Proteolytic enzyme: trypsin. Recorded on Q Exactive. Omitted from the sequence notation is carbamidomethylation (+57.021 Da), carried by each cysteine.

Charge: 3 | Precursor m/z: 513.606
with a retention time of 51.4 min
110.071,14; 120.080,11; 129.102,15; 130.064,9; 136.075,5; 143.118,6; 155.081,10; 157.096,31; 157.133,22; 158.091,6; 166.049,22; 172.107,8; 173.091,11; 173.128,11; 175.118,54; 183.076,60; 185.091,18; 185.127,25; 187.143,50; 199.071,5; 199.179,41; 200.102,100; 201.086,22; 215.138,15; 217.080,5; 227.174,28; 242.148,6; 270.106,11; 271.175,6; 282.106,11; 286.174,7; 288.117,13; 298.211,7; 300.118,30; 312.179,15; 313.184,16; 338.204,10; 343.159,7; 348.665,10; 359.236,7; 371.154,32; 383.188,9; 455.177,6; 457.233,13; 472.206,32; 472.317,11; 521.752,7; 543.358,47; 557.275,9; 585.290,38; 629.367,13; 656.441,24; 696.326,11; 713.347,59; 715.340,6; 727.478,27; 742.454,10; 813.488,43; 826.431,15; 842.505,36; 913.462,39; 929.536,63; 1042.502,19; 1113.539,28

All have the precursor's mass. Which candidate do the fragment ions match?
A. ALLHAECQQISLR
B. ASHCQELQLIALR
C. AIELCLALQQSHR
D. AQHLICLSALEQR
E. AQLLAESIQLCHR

E

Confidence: almost certain
Peak labels: 110.071 [immonium H]; 157.133 [int. LA-CO]; 158.091 [y1-NH3]; 172.107 [a2]; 173.091 [int. AE-CO]; 175.118 [y1]; 183.076 [b2-NH3]; 185.127 [int. LA]; 199.071 [int. ES-H2O]; 199.179 [int. LL-CO]; 200.102 [b2]; 201.086 [int. AE]; 217.080 [int. ES]; 227.174 [int. LL]; 242.148 [int. QL]; 270.106 [int. AES-H2O]; 288.117 [int. AES]; 298.211 [int. LLA]; 312.179 [y2]; 313.184 [b3]; 348.665 [y5-NH3++]; 455.177 [y3-NH3]; 457.233 [y7++]; 472.206 [y3]; 521.752 [y8++]; 557.275 [y9++]; 585.290 [y4]; 696.326 [y5-NH3]; 713.347 [y5]; 826.431 [y6]; 913.462 [y7]; 1042.502 [y8]; 1113.539 [y9]
Likely interfering peptide: TIALNVQLR [z=2] - 215.138 [b2]; 286.174 [b3]; 629.367 [y5]; 742.454 [y6]; 813.488 [y7]